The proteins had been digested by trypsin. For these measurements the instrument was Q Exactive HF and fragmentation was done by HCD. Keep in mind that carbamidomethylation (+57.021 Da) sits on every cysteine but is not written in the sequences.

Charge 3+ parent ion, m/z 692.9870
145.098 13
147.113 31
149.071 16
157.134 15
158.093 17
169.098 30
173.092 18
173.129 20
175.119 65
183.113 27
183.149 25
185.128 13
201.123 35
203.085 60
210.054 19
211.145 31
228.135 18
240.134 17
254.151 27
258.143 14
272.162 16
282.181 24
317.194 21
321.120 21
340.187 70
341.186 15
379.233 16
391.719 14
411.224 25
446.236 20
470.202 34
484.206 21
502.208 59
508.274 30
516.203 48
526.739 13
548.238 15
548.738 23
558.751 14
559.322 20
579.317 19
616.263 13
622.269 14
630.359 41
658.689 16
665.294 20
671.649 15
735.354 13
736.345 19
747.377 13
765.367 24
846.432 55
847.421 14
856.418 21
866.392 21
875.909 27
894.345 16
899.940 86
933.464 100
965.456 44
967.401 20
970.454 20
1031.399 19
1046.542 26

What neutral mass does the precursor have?
With 1.00728 as the proton mass, (m/z − 1.00728) × 3 = 2075.939 Da.

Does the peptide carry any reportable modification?
Yes. Present: oxidation on M1.

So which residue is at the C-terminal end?
It is arginine (R).

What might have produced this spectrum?
M[Oxidation]MSNEREHLSSEALEAAR
Assignment confidence: good

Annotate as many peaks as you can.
[(175.119, "y1"), (317.194, "y3"), (446.236, "y4"), (559.322, "y5"), (630.359, "y6"), (846.432, "y8"), (933.464, "y9"), (1046.542, "y10"), (856.418, "y15++"), (899.940, "y16++"), (965.456, "y17++"), (894.345, "b7"), (1031.399, "b8"), (516.203, "b8++"), (616.263, "b10++"), (158.093, "y1-NH3"), (847.421, "y15-H2O++"), (967.401, "b8-CH4SO"), (671.649, "p-CH4SO+++")]

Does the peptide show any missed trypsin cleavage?
1 skipped, after R6.

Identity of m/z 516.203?
The ion at m/z 516.203 is b8++, corresponding to the first 8 residues (MMSNEREH), charge 2+.

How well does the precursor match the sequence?
The expected m/z is 692.9861, making the error +1.3 ppm.

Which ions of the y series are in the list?
y1, y3, y4, y5, y6, y8, y9, y10, y15, y16 and y17.